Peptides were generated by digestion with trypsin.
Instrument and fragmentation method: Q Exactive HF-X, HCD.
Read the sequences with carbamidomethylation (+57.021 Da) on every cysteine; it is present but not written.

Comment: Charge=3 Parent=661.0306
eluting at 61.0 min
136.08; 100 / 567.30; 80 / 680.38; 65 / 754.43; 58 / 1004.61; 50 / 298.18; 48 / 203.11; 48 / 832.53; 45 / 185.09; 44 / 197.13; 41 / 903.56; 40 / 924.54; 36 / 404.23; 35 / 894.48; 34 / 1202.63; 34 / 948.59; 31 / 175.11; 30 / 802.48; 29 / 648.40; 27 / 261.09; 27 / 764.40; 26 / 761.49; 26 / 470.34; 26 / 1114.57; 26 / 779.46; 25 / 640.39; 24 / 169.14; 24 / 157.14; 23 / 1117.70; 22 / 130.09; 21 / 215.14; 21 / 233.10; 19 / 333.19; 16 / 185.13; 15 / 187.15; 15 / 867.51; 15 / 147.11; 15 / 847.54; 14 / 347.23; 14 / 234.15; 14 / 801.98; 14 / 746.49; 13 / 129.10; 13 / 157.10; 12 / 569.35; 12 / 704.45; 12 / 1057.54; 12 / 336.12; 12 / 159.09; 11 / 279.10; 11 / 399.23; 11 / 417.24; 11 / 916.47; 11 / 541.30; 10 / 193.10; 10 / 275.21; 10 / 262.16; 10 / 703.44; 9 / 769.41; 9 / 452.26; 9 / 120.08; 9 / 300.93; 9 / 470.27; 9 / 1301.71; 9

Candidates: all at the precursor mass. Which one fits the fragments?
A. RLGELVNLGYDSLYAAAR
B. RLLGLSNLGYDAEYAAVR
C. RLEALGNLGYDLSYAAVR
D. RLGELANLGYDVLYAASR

The answer is D.

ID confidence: 99%
Peaks accounted for: 136.08 [Imm-Y], 262.16 [y(2)], 333.19 [y(3)], 336.12 [int GYD], 404.23 [y(4)], 567.30 [y(5)], 569.35 [b(5)], 640.39 [b(6)], 680.38 [y(6)], 754.43 [b(7)], 779.46 [y(7)], 867.51 [b(8)], 894.48 [y(8)], 924.54 [b(9)], 1057.54 [y(9)], 1114.57 [y(10)], 1202.63 [b(11)], 1301.71 [b(12)]
Further peaks fit a co-eluting peptide: TTLTAAITTVLSK, charge 2, m/z 660.40; its peaks: 147.11 [y(1)], 203.11 [b(2)], 234.15 [y(2)], 347.23 [y(3)], 417.24 [b(4)], 648.40 [y(6)], 761.49 [y(7)], 832.53 [y(8)], 903.56 [y(9)], 1004.61 [y(10)], 1117.70 [y(11)]